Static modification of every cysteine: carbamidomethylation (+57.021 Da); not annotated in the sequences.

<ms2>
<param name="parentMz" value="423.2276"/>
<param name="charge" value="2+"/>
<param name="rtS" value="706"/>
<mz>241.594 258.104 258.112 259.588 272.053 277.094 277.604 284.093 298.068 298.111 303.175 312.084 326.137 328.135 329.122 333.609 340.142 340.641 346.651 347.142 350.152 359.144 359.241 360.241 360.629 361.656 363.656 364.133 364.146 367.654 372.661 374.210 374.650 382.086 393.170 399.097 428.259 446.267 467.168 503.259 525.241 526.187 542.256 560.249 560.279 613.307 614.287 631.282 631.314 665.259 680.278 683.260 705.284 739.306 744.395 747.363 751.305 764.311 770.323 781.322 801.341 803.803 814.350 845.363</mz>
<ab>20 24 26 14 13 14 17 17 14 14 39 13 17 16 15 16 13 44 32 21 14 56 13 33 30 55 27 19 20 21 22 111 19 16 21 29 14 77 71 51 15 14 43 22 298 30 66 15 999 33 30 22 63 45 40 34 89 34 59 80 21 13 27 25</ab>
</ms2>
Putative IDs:
1. TLAGEAAGR | 99%
Molecular formula: C34H60N12O13
Monoisotopic mass: 844.4403 Da
Precursor error: +0.4 ppm
Bond coverage: 6 of 8
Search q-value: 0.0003
Neutral mass: 844.441 Da
Ions assigned:
y7: 631.314
y6: 560.279
y4: 374.210
y7-NH3: 614.287
y5: 503.259
y8: 744.395
y3: 303.175
y7-H2O: 613.307

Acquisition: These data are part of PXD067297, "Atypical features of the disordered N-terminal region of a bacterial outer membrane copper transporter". The sample analysed here came from Caulobacter vibrioides NA1000. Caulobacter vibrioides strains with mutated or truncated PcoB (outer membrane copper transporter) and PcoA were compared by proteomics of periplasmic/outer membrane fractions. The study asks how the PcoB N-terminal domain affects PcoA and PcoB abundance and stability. Conditions of this sample: strain: NA1000; medium: PYE. Digest: trypsin. What were the spectra measured on? timsTOF Pro.